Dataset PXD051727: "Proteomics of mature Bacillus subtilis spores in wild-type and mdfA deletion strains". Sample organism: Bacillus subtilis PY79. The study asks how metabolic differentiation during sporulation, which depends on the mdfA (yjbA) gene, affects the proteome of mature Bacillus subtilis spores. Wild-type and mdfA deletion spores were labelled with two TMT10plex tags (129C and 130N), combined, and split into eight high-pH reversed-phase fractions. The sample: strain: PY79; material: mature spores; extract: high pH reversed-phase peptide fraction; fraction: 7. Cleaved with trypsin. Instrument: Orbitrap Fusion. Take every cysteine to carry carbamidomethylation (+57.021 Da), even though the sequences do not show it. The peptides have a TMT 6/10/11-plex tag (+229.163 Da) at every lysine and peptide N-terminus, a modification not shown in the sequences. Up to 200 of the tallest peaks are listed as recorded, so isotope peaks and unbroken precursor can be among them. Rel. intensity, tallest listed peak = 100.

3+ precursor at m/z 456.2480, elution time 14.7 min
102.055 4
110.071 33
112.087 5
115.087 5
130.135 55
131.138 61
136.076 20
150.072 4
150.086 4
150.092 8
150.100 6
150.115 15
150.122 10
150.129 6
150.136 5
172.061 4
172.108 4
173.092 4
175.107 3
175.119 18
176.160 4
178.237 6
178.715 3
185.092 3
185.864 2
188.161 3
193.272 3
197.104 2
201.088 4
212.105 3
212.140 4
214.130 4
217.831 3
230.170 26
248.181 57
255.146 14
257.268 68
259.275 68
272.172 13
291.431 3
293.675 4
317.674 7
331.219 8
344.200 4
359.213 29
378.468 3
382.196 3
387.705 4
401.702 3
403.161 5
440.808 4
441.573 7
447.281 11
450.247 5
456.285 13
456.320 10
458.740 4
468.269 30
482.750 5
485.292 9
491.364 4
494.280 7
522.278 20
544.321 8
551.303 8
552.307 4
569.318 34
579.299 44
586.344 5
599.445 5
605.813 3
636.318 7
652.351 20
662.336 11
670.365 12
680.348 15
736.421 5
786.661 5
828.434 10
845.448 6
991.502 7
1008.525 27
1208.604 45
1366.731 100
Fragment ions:
y1 +R	175.119
y2 +P	272.172
y4 +GR	485.292
y5 +T	586.344
y5^2	293.675
y6^2 +T	344.200
y9 +YGT	1008.525
b1 +E	359.213
b2 +Y	522.278
b3 +G	579.299
b4 +T	680.348
y2-17	255.146
y4-17	468.269
y5-17	569.318
y6-17	670.365
y8-17	828.434
y9-17	991.502
b4-18	662.336
a1	331.219
a2	494.280
a3	551.303
a4	652.351
precursor-18^3	450.247
precursor	1366.731
imm(E)	102.055
imm(R-17)	112.087
imm(Y)	136.076
tag ion	230.170
reporter	130.135
reporter	131.138
a3 isotope	552.307
Potential peptides:
  EYGTTTGRPR 99%
Mods: only the fixed ones
Formula: C55[13C]4H96N17[15N]O19
Explained intensity: 55%
Bonds covered: 8 of 9
Source protein: Adenylosuccinate synthetase (purA, A0A0C3JWT6)
Location: 295-304
Observed mass: 1365.722 Da
Order not shown by the fragments: G7-R8